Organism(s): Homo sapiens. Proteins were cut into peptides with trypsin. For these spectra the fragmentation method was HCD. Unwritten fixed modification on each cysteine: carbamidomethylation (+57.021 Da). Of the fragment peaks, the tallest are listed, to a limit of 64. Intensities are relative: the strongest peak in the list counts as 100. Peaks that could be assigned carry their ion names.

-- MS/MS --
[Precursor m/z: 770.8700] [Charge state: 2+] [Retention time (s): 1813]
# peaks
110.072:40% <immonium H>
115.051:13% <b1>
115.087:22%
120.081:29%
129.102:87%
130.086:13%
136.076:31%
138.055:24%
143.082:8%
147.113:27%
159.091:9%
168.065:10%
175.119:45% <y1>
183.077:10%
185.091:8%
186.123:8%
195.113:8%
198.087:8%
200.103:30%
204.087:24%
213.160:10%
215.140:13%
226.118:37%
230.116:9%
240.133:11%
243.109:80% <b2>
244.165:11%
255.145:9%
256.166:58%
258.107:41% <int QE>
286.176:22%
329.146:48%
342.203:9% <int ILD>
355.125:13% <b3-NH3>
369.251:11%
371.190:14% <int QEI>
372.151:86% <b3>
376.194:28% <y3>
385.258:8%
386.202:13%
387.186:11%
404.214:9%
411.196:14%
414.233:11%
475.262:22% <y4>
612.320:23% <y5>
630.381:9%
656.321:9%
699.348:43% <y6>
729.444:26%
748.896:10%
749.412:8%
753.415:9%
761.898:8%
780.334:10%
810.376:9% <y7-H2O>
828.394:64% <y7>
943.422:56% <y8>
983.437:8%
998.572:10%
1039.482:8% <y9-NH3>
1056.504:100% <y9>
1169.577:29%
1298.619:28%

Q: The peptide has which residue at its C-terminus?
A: R, arginine.

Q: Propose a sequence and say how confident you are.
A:
1. (carb)-AQEILDESHVNSR [secure, 99%]

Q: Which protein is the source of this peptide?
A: Nesprin-1 (SYNE1, Q8NF91), residues 3662 to 3674.